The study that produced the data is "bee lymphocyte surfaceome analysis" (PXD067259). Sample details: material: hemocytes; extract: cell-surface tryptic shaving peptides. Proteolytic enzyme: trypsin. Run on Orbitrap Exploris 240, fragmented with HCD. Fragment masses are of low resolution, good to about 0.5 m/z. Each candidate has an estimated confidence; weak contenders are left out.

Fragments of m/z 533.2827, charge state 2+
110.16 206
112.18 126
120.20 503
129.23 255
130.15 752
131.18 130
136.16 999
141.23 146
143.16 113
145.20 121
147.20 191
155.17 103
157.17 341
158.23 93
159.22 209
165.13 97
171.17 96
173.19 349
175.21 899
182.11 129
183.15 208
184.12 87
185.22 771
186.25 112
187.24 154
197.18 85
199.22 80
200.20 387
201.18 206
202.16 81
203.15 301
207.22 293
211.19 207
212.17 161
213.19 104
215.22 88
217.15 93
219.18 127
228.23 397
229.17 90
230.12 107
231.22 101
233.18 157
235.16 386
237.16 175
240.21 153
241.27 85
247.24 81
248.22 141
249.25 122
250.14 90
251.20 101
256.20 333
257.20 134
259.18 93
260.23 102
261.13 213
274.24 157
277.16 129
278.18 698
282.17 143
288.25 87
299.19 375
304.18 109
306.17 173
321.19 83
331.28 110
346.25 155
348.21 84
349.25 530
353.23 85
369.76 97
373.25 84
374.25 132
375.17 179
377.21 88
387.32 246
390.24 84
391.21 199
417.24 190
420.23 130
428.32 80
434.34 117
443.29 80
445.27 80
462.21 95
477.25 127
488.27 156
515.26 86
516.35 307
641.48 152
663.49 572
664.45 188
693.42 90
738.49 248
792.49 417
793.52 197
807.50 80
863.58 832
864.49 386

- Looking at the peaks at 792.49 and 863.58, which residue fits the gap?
  Subtraction gives 71.09, which matches the residue mass of alanine (A) (71.04).

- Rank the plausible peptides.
    TTAEFEIVR | 99%

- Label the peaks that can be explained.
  {"120.20": "imm(F)", "157.17": "y1-H2O", "175.21": "y1 or a2", "203.15": "b2", "256.20": "b3-H2O or y2-H2O", "274.24": "b3 or y2", "387.32": "y3", "516.35": "y4", "663.49": "y5", "664.45": "y5 isotope", "792.49": "y6", "793.52": "y6 isotope", "863.58": "y7", "864.49": "y7 isotope"}